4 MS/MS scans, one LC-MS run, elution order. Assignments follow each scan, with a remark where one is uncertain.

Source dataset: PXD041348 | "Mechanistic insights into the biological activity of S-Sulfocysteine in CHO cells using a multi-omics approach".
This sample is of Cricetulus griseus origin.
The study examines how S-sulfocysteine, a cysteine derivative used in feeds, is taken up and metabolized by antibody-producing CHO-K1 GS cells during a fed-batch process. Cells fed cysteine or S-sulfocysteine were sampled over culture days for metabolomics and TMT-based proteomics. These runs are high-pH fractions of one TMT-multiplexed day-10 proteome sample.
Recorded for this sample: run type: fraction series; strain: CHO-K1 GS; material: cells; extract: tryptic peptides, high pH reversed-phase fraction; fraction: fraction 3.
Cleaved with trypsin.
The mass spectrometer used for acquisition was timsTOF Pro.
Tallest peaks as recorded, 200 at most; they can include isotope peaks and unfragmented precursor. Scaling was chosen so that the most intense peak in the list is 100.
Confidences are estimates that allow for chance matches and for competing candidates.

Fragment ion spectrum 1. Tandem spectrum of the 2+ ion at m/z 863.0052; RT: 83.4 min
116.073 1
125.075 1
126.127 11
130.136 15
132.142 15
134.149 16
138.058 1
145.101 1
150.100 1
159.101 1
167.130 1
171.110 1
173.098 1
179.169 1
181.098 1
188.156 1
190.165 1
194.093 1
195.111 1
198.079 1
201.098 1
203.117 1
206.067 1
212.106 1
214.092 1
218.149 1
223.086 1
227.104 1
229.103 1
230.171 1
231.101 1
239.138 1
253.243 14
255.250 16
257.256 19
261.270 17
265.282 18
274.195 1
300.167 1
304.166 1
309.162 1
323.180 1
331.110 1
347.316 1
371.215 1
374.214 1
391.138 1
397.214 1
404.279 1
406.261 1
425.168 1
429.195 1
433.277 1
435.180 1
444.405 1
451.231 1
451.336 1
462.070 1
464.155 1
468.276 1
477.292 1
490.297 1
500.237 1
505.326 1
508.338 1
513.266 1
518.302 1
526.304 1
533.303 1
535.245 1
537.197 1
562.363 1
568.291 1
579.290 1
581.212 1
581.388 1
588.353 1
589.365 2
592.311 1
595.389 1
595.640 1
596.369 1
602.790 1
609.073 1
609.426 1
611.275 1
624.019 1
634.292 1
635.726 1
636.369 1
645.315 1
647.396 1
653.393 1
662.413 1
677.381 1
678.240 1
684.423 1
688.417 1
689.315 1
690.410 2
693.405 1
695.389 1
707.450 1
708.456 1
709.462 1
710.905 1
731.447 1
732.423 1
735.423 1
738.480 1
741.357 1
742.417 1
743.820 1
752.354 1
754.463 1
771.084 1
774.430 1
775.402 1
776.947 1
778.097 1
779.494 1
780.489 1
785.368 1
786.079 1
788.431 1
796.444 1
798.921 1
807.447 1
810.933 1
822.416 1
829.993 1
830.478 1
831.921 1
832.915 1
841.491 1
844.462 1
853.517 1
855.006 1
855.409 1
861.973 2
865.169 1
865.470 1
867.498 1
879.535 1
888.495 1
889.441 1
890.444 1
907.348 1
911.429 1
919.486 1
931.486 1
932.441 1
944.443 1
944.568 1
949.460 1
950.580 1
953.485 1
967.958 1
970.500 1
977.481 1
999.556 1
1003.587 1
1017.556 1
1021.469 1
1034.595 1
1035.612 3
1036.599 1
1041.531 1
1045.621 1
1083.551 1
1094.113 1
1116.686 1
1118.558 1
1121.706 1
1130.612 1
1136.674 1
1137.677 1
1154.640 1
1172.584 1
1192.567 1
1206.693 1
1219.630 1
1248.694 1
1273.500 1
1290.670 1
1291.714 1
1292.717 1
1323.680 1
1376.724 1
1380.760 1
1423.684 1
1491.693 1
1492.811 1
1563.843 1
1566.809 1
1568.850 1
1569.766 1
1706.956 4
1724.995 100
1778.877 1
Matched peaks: 508.338 is y2, 708.456 is y4, 1035.612 is y7, 518.302 is y7++, 433.277 is b1, 490.297 is b2, 589.365 is b3, 690.410 is b4, 888.495 is b6, 1017.556 is b7, 999.556 is b7-H2O, 662.413 is a4, 1724.995 is prec, 126.127 is reporter, 130.136 is reporter, 132.142 is reporter, 134.149 is reporter
Putative peptide: (tmtpro)-QGVTPTELSGK(tmtpro) 60%

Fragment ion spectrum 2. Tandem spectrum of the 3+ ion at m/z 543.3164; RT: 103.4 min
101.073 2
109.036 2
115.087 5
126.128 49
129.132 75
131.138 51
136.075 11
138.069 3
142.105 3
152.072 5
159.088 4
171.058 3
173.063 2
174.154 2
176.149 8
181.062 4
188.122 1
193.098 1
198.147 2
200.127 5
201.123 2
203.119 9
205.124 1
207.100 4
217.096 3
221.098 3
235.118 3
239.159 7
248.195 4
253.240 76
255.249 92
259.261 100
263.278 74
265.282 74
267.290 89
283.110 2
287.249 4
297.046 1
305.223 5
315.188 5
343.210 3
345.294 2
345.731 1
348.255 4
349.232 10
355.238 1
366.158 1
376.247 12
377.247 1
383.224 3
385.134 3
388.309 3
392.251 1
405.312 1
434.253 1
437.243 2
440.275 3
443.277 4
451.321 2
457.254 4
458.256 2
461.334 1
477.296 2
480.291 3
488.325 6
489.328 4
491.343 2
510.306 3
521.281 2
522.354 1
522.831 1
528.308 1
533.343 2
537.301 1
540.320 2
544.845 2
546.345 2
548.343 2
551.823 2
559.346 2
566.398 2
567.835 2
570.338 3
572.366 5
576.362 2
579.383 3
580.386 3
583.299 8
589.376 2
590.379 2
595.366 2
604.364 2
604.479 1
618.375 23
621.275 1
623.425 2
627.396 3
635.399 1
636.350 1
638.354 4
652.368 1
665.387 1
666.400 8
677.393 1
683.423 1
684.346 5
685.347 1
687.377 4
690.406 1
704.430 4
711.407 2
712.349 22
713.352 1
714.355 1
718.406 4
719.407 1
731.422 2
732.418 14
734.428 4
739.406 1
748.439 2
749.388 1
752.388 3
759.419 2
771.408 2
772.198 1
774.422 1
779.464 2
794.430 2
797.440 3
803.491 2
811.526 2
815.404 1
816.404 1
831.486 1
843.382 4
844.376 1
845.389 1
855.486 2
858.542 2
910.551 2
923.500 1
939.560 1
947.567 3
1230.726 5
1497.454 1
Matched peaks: 522.354 is y2, 579.383 is y3, 666.400 is y4, 797.440 is y5, 376.247 is b1, 618.375 is b3, 732.418 is b4, 831.486 is b5, 348.255 is a1, 461.334 is a2, 803.491 is a5, 537.301 is prec-H2O+++, 126.128 is reporter, 129.132 is reporter, 131.138 is reporter, 377.247 is b1 13C, 580.386 is y3 13C
Putative peptide: (tmtpro)-ALENVMSGK(tmtpro)A 90%
Calculated mass: 1626.9260 Da
Cleavages seen: 7 of 9
Protein's organism: Cricetulus griseus

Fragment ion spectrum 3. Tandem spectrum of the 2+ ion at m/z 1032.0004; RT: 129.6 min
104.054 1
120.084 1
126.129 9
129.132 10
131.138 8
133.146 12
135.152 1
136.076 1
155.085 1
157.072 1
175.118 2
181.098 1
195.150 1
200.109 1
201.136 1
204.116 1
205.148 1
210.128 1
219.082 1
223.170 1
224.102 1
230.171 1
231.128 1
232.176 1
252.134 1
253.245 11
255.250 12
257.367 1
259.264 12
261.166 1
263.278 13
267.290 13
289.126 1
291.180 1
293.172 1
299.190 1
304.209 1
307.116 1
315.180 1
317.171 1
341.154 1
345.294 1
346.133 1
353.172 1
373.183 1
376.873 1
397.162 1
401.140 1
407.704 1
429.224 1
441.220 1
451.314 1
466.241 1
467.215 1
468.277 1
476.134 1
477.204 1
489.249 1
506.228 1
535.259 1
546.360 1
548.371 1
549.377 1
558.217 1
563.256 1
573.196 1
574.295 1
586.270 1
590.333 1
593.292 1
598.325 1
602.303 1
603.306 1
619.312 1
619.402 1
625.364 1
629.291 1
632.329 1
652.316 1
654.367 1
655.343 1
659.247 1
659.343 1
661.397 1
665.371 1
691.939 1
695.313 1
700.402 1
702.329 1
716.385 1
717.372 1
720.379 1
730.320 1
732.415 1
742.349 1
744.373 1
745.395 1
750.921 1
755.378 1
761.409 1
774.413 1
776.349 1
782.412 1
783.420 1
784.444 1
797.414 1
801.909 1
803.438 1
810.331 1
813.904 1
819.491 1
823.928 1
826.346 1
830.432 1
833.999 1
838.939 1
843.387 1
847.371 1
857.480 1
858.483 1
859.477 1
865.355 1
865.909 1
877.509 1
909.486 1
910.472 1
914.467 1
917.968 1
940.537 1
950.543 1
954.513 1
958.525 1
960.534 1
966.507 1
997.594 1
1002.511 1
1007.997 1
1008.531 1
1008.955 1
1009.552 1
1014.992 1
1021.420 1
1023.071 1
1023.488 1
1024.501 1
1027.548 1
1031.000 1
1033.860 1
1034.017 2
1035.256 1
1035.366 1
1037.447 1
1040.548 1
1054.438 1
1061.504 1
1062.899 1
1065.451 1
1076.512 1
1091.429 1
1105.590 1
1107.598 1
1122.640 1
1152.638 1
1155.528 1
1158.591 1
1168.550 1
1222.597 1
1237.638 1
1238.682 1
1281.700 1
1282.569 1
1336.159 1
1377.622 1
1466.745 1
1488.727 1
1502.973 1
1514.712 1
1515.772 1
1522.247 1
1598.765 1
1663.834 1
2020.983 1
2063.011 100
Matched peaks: 175.118 is y1, 466.241 is y3, 695.313 is y5, 826.346 is y6, 468.277 is b1, 654.367 is b2, 782.412 is b3, 910.472 is b4, 1009.552 is b5, 1122.640 is b6, 1237.638 is b7, 563.256 is y4-H2O, 1037.447 is y8-NH3, 1105.590 is b6-NH3, 1023.488 is prec-NH3++, 104.054 is Imm-M, 136.076 is Imm-Y, 126.129 is reporter, 129.132 is reporter, 131.138 is reporter, 133.146 is reporter, 135.152 is reporter, 783.420 is b3 13C
Putative peptide: (tmtpro)-YWQQVIDMNDYQR 60%

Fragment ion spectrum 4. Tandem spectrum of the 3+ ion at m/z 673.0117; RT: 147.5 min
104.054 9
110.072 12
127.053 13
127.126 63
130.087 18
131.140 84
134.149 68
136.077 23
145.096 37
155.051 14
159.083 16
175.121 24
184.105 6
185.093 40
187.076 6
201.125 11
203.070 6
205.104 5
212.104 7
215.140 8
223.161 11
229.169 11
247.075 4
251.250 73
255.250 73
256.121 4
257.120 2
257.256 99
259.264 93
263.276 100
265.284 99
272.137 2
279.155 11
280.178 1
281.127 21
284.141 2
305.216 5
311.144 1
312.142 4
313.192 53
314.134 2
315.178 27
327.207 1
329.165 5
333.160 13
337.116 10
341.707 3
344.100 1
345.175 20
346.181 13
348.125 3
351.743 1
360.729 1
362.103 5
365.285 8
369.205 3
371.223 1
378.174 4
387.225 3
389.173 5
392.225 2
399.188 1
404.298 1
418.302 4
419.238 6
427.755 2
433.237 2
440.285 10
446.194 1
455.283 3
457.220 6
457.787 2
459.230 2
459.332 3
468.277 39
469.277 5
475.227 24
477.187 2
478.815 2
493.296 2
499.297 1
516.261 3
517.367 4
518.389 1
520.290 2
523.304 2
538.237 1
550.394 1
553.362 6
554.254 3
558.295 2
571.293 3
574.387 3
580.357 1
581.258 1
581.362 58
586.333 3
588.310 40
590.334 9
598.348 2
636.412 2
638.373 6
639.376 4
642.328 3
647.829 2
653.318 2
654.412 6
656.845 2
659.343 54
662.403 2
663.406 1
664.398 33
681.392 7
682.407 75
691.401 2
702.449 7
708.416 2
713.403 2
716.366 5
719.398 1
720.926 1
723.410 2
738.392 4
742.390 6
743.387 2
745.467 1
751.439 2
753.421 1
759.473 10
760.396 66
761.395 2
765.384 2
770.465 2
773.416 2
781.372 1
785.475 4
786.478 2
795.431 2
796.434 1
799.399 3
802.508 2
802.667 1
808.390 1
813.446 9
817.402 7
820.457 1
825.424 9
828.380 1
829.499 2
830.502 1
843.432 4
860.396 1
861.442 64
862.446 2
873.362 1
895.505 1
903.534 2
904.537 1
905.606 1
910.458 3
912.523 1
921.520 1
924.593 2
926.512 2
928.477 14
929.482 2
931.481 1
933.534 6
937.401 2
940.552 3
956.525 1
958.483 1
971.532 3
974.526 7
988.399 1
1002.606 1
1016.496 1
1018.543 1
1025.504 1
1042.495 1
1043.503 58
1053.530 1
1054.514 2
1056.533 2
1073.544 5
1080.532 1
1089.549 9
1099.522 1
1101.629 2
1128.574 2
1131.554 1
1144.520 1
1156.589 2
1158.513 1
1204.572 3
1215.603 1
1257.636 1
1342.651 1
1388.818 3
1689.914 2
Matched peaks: 175.121 is y1, 475.227 is y4, 588.310 is y5, 659.343 is y6, 760.396 is y7, 861.442 is y8, 974.526 is y9, 1089.549 is y10, 1204.572 is y11, 468.277 is b1, 581.362 is b2, 682.407 is b3, 813.446 is b4, 928.477 is b5, 1043.503 is b6, 1156.589 is b7, 1257.636 is b8, 272.137 is y2-NH3, 457.220 is y4-H2O, 642.328 is y6-NH3, 742.390 is y7-H2O, 843.432 is y8-H2O, 956.525 is y9-H2O, 664.398 is b3-H2O, 795.431 is b4-H2O, 910.458 is b5-H2O, 1025.504 is b6-H2O, 440.285 is a1, 553.362 is a2, 654.412 is a3, 346.181 is int. LTM, 348.125 is int. TMD, 362.103 is int. MDD, 387.225 is int. LTTA, 104.054 is Imm-M, 136.077 is Imm-Y, 305.216 is whole tag, 127.126 is reporter, 131.140 is reporter, 134.149 is reporter, 469.277 is b1 13C, 743.387 is y7-H2O 13C, 761.395 is y7 13C, 796.434 is b4-H2O 13C, 862.446 is y8 13C, 929.482 is b5 13C
Putative peptide: (tmtpro)-YLTMDDLTTALEGNR 99%
Calculated mass: 2016.0158 Da
Cleavages seen: 12 of 14